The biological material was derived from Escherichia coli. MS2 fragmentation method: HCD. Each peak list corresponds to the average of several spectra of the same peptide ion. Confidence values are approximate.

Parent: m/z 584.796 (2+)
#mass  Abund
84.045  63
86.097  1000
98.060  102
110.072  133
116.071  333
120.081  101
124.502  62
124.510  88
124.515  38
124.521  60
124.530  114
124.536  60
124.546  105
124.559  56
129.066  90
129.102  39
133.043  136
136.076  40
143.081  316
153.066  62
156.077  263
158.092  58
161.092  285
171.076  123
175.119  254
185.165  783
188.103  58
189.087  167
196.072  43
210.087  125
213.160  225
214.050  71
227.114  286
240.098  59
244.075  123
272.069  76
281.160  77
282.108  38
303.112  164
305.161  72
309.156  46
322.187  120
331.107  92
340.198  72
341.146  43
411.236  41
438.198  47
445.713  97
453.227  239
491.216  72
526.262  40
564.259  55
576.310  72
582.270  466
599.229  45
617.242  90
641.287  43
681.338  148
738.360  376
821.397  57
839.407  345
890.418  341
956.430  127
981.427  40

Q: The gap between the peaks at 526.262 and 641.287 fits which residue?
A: The difference is 115.025, which corresponds to aspartate (D), residue mass 115.027.

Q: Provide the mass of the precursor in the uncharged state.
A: 1167.577 Da, which is the difference m/z − 1.00728 multiplied by 2.

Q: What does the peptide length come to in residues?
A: The peptide is 11 residues long.

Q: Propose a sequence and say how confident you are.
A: IVSDLDDAIAH - 0.99

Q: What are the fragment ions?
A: 156.08 is y1 | 227.11 is y2 | 340.20 is y3 | 411.24 is y4 | 526.26 is y5 | 641.29 is y6 | 956.43 is y9 | 213.16 is b2 | 322.19 is y3-H2O | 185.17 is a2 | 86.10 is imm(L/I) | 110.07 is imm(H)

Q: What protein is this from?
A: Gamma-glutamyl phosphate reductase (proA, P07004), residues 322 to 332.

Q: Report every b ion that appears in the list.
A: b2.

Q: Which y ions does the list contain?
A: y1, y2, y3, y4, y5, y6 and y9.